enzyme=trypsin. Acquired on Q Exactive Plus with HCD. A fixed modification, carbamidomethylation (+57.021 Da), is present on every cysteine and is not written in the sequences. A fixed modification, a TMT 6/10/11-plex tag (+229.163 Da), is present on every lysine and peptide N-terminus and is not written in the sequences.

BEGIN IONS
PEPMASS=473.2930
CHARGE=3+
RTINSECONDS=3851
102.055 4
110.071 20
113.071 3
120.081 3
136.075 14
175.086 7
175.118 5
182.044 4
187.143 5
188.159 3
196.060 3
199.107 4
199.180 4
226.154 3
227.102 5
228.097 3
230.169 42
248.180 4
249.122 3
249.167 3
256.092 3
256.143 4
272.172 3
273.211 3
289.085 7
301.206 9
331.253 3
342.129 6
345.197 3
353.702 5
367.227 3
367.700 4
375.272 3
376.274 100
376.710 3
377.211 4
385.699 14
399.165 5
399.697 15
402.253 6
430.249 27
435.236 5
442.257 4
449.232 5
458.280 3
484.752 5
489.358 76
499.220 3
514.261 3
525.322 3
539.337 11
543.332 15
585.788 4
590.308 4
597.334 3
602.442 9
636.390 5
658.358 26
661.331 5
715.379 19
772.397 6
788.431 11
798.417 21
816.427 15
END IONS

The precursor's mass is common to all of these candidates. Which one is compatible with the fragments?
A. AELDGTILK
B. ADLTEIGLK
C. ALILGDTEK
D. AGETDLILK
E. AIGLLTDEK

Best fit: A

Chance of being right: 99%
Peaks accounted for:
ion	m/z
immonium E	102.055
tag ion	230.169
a1+	273.211
b1+	301.206
y1+	376.274
a2+	402.253
b2+	430.249
y2+	489.358
b3-H2O+	525.322
b3+	543.332
y3+	602.442
b4+	658.358
b5+	715.379
a6+	788.431
b6-H2O+	798.417
b6+	816.427